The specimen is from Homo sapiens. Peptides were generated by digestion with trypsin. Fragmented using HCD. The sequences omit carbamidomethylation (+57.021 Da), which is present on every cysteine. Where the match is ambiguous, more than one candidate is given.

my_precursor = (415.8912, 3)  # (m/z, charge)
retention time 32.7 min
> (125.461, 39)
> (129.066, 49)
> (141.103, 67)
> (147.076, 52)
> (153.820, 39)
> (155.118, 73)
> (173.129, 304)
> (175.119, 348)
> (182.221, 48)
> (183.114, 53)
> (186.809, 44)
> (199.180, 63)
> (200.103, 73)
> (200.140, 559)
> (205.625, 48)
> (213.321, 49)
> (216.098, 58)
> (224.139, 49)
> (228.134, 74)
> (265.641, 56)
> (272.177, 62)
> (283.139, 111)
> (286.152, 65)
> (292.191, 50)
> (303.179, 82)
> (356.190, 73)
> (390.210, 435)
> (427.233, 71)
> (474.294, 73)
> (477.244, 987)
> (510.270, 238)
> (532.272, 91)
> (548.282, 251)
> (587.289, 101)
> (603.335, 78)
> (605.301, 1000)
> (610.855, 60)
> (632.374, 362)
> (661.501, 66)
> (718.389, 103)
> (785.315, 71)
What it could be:
1. NIQATLGASSQR (confidence 0.99)
Precursor error: +3.6 ppm
Protein match: Scavenger receptor class A member 3 (SCARA3, Q6AZY7)
Location: 278-289
Protein's organism: Homo sapiens
Peak assignments: int(GA) at 129.07, y1 at 175.12, int(QA) at 200.10, a2 at 200.14, int(SQ) at 216.10, b2 at 228.13, y5-H2O++ at 265.64, y2-NH3 at 286.15, y2 at 303.18, b3 at 356.19, y3 at 390.21, b4 at 427.23, y4 at 477.24, b5-H2O at 510.27, y5 at 548.28, y6-H2O at 587.29, y6 at 605.30, y7 at 718.39